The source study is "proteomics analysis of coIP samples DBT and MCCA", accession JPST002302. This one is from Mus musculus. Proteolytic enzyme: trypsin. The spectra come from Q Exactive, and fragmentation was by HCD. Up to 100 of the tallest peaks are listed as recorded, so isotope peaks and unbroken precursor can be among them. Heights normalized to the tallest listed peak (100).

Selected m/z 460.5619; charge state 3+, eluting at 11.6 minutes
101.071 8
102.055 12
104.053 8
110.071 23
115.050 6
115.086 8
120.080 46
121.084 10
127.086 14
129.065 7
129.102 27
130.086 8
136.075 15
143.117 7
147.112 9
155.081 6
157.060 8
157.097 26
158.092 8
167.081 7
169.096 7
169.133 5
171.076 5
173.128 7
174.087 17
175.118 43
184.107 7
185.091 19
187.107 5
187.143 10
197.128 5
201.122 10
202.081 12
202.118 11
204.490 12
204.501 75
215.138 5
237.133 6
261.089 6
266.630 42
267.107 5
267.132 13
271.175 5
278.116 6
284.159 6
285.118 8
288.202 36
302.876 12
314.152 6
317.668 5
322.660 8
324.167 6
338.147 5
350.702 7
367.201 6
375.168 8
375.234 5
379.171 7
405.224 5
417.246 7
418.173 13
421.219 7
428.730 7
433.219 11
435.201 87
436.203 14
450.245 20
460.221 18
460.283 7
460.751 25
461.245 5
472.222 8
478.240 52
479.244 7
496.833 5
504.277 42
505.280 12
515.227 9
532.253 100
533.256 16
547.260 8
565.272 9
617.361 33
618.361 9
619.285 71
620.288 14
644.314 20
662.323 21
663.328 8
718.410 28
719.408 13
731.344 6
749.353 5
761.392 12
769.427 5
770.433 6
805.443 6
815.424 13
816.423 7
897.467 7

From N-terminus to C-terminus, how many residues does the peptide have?
The peptide has 13 residues.

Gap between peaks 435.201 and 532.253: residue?
Gap: 97.052 | Match: proline (P) | Residue mass: 97.053

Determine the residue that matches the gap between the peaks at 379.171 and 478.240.
For a gap of 99.069, the match is valine (V), with residue mass 99.068.

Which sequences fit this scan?
GPSHVPSVSPPM(+31.99)R (90%)

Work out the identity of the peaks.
[(104.053, "Imm-M"), (110.071, "Imm-H"), (127.086, "a2"), (155.081, "b2"), (158.092, "y1-17"), (175.118, "y1"), (266.630, "y4(2+)"), (267.132, "y4(2+) isotope"), (284.159, "int. VPS"), (322.660, "b7-18(2+)"), (324.167, "int. SHV"), (338.147, "y2"), (379.171, "b4"), (418.173, "y3-17"), (421.219, "int. PSHV"), (435.201, "y3"), (436.203, "y3 isotope"), (450.245, "a5"), (478.240, "b5"), (479.244, "b5 isotope"), (515.227, "y4-17"), (532.253, "y4"), (533.256, "y4 isotope"), (619.285, "y5"), (620.288, "y5 isotope"), (644.314, "b7-18"), (662.323, "b7"), (663.328, "b7 isotope"), (761.392, "b8")]

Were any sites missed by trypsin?
There are none.

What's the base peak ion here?
m/z 532.253: y4, the last 4 residues (PPMR), charge 1+.